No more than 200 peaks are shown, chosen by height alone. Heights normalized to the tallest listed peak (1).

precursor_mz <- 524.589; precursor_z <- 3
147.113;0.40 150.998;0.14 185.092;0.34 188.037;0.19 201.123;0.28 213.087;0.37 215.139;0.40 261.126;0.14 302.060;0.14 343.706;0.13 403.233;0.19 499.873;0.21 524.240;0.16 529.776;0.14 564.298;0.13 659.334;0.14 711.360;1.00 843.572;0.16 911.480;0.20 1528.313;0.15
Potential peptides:
#1 DPETAFSLFC[Carbamidomethyl]RTK (0.99)
Modifications: carbamidomethylation on C10 | Molecular formula: C69H106N18O22S | Monoisotopic mass: 1570.7450 Da | Share of listed intensity explained: 57% | Bonds covered: 6 of 12 | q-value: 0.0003 | Source protein: HMG box domain-containing protein (penr-1, O16487) | Location: 267-279 | Observed mass: 1570.745 Da | Residues the ladder does not order: D1-P2, E3-A5, S7-L8, C10-T12
Peak assignments:
m/z 711.36: y5
m/z 147.11: y1
m/z 213.09: b2
m/z 185.09: a2
m/z 201.12: internal SL
m/z 911.48: y7
m/z 529.78: y8²⁺
m/z 564.30: y4

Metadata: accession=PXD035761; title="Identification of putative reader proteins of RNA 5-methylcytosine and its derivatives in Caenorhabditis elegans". The sample was sourced from Caenorhabditis elegans. Recorded for this sample: material: whole worm lysate, RNA bait pulldown; time: gravid adult; medium: NGM plates with E. coli HB101. Digest: trypsin. Instrument = Q Exactive. Fragment peaks have been charge-reduced to 1+ wherever their charge could be determined.